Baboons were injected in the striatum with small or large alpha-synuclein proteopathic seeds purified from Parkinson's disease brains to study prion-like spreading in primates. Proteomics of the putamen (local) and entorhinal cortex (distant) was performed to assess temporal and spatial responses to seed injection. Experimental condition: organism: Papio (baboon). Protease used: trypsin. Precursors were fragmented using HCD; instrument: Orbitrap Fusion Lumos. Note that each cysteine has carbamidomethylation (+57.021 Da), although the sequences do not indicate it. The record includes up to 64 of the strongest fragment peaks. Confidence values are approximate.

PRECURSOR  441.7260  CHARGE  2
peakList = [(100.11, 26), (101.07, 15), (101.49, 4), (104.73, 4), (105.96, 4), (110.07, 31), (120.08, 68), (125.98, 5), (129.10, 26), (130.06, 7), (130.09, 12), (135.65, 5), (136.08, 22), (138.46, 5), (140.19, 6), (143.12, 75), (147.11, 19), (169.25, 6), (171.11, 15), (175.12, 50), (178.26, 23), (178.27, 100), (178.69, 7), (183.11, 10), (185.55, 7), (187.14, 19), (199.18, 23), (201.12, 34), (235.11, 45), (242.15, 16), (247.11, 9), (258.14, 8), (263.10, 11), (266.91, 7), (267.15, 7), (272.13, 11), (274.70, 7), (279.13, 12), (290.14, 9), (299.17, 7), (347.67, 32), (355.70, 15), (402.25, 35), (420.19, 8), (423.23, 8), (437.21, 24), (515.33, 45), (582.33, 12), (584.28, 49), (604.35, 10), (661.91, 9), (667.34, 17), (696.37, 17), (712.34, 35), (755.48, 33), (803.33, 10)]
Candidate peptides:
- GIQFFDR | 0.99
Modified residues: none; Formula: C41H59N11O11; Calculated mass: 881.4396 Da; Error: -2.4 ppm; Cleavages seen: 5 of 6
Annotation: Q immonium (101.07); F immonium (120.08); a2 (143.12); b2 (171.11); y1 (175.12); y2-H2O (272.13); y2 (290.14); b3 (299.17); y5-H2O 2+ (347.67); y3 (437.21); y4 (584.28); y5 (712.34)